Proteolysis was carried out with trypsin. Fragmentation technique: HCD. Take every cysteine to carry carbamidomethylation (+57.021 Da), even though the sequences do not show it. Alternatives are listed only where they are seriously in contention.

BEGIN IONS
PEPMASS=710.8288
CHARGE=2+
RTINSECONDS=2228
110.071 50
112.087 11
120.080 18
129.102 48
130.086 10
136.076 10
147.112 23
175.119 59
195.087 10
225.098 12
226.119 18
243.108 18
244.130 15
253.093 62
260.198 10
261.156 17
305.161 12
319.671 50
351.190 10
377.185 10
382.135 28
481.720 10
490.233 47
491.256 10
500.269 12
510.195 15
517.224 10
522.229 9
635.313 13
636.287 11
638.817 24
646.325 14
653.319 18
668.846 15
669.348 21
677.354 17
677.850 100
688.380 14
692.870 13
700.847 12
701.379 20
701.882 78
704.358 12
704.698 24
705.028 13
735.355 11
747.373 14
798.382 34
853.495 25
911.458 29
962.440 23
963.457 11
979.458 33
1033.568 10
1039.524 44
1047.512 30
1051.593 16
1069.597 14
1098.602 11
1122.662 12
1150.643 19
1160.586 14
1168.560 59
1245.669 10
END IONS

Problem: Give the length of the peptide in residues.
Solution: Its length is 11 residues.

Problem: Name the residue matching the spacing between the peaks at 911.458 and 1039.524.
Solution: The gap is 128.066, which matches glutamine (Q), residue mass 128.059.

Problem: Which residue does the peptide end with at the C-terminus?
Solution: R, that is, arginine.

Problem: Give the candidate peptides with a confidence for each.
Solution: DHEQLYIMSER
Confidence: very high, 99%

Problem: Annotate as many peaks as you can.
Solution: 110.071 is imm(H) | 112.087 is imm(R-NH3) | 136.076 is imm(Y) | 175.119 is y1 | 225.098 is a2 | 253.093 is b2 | 382.135 is b3 | 510.195 is b4 | 522.229 is y4 | 635.313 is y5 | 653.319 is y10²⁺ | 798.382 is y6 | 911.458 is y7 | 1039.524 is y8 | 1168.560 is y9

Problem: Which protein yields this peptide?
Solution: Plexin-A4 (PLXNA4, Q9HCM2, Homo sapiens), residues 490 to 500; number of other genes with the same peptide: 1.

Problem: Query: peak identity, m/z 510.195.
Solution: m/z 510.195 corresponds to b4, i.e. the first 4 residues (DHEQ), charge 1+.

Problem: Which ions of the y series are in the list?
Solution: y1, y4, y5, y6, y7, y8, y9 and y10.

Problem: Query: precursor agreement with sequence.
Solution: The calculated value is m/z 710.8299, and the resulting error is -1.6 ppm.